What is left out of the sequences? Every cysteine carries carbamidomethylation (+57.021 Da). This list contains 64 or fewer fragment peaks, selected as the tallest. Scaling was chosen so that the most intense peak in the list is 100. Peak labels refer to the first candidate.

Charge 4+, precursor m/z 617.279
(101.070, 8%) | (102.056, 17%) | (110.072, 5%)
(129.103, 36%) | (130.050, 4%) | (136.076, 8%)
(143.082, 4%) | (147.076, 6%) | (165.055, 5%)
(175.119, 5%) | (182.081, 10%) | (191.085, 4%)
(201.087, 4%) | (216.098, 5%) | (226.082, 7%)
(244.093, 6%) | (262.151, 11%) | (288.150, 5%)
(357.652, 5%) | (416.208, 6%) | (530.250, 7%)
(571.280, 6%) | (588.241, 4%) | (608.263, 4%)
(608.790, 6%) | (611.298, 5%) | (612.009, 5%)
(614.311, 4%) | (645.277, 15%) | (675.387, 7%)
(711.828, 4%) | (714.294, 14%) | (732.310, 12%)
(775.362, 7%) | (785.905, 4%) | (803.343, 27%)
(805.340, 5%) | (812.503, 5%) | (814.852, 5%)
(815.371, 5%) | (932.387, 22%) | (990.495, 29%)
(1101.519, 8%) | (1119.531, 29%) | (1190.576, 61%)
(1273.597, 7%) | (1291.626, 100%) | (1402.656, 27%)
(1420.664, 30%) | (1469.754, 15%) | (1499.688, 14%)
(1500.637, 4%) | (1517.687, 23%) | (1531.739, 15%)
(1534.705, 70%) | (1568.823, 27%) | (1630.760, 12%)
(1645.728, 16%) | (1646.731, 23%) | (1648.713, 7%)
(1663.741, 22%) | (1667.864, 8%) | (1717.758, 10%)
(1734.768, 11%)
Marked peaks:
175.12 y1 +R
262.15 y2 +S
675.39 y5 +KRE
990.50 y8 +GEE
1119.53 y9 +E
1190.58 y10 +A
1291.63 y11 +T
1420.66 y12 +E
1534.71 y13 +N
1663.74 y14 +E
288.15 b2 +RM
416.21 b3 +Q
530.25 b4 +N
645.28 b5 +D
732.31 b6 +S
803.34 b7 +A
932.39 b8 +E
588.24 b10 2+ +NE
1101.52 y9-H2O
1402.66 y12-H2O
1517.69 y13-NH3
1645.73 y14-H2O
1646.73 y14-NH3
1717.76 y15-NH3
714.29 b6-H2O
357.65 b6-H2O 2+
201.09 internal AE
216.10 internal EN-CO
226.08 internal EN-H2O
244.09 internal EN
101.07 imm(Q)
102.06 imm(E)
ID: RMQNDSAENETAEGEEKRESR 0.99
Mods: none | Calculated mass: 2465.0837 Da | Explained intensity: 70% | Bond coverage: 15 of 20 | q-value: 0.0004 | From protein: Caldesmon 1 (Cald1, E9QA15) | Protein positions: 136-156 | Species: Mus musculus | Precursor neutral mass: 2465.087 Da

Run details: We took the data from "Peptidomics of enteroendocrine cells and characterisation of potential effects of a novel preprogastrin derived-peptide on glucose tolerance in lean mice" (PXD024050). Source species: Mus musculus. These peptides were analyzed without prior protease digestion. Run on Q Exactive.